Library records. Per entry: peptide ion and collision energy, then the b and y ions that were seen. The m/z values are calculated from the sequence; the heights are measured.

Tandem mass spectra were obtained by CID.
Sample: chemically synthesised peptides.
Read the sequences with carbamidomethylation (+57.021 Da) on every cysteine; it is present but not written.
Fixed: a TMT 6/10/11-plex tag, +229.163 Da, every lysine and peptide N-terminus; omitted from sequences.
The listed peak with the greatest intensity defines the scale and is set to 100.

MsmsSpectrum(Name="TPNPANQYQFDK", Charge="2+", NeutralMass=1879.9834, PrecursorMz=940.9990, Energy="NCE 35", ions=[(331.218, 32, "b1"), (376.276, 75, "y1"), (491.303, 14, "y2"), (542.314, 24, "b3"), (586.301, 2, "y7 2+"), (638.371, 28, "y3"), (639.366, 6, "b4"), (670.346, 49, "y9 2+"), (710.403, 11, "b5"), (727.367, 2, "y10 2+"), (766.430, 25, "y4"), (775.894, 61, "y11 2+"), (824.446, 13, "b6"), (929.493, 19, "y5"), (952.505, 9, "b7"), (1057.552, 14, "y6"), (1115.568, 12, "b8"), (1171.594, 25, "y7"), (1242.632, 6, "y8"), (1243.627, 17, "b9"), (1339.684, 54, "y9"), (1390.695, 11, "b10"), (1453.727, 5, "y10"), (1505.722, 82, "b11"), (1550.780, 100, "y11")])

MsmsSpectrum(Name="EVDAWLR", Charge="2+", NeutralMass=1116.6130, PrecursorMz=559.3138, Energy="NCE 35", ions=[(175.119, 9, "y1"), (288.203, 2, "y2"), (330.677, 4, "y5 2+"), (359.213, 12, "b1"), (458.281, 9, "b2"), (474.282, 5, "y3"), (573.308, 100, "b3"), (644.345, 20, "b4"), (660.346, 6, "y5"), (759.415, 15, "y6"), (830.425, 30, "b5"), (943.509, 18, "b6")])

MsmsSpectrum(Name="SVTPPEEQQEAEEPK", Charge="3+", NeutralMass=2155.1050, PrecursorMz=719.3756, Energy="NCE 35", ions=[(376.276, 7, "y1"), (416.271, 8, "b2"), (466.250, 2, "y6 2+"), (473.328, 100, "y2"), (517.318, 51, "b3"), (530.280, 3, "y7 2+"), (594.309, 1, "y8 2+"), (602.371, 16, "y3"), (614.371, 1, "b4"), (658.830, 2, "y9 2+"), (711.424, 8, "b5"), (731.414, 9, "y4"), (771.878, 2, "y11 2+"), (802.451, 9, "y5"), (820.404, 4, "y12 2+"), (840.466, 5, "b6"), (870.928, 1, "y13 2+"), (931.493, 4, "y6"), (969.509, 5, "b7"), (1097.568, 5, "b8"), (1225.626, 3, "b9"), (1354.669, 3, "b10"), (1425.706, 2, "b11")])

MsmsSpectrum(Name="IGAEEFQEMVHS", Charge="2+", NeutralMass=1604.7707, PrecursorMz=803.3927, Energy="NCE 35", ions=[(243.109, 36, "y2"), (342.177, 11, "y3"), (343.254, 23, "b1"), (365.663, 2, "y6 2+"), (400.276, 6, "b2"), (439.197, 23, "y7 2+"), (471.313, 13, "b3"), (473.218, 15, "y4"), (503.719, 13, "y8 2+"), (568.240, 98, "y9 2+"), (600.355, 23, "b4"), (602.260, 13, "y5"), (603.758, 6, "y10 2+"), (729.398, 74, "b5"), (730.319, 79, "y6"), (876.466, 32, "b6"), (877.387, 49, "y7"), (1004.525, 19, "b7"), (1006.430, 38, "y8"), (1133.568, 36, "b8"), (1135.472, 100, "y9"), (1264.608, 17, "b9"), (1363.677, 23, "b10")])

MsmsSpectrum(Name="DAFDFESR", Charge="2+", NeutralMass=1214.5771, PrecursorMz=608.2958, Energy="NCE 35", ions=[(175.119, 1, "y1"), (262.151, 42, "y2"), (345.197, 11, "b1"), (416.234, 6, "b2"), (538.262, 75, "y4"), (563.303, 8, "b3"), (653.289, 2, "y5"), (678.330, 100, "b4"), (800.357, 4, "y6"), (825.398, 13, "b5"), (871.394, 14, "y7"), (954.441, 52, "b6"), (1041.473, 6, "b7")])